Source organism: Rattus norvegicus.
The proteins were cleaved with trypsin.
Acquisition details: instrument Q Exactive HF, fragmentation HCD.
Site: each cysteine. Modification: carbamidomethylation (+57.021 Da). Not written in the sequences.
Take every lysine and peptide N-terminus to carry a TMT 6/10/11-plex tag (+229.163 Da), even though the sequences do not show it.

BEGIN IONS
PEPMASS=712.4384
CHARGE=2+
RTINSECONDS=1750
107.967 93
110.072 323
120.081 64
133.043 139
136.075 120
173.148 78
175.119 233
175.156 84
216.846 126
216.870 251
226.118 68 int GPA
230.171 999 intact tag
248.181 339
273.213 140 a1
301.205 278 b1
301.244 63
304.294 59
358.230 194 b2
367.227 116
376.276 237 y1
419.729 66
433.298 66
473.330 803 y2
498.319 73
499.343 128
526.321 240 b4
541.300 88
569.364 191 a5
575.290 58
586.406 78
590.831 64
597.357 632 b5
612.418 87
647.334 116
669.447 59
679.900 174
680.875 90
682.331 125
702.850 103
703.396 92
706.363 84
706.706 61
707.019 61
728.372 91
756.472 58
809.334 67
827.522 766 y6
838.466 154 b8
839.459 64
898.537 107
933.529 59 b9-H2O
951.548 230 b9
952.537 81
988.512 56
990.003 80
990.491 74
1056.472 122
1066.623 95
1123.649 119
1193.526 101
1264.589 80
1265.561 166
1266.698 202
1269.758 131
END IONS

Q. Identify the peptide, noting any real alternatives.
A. AGPAAPGSLPK
P(correct): 0.99
Runners-up: none

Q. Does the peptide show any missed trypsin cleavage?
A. The peptide contains none.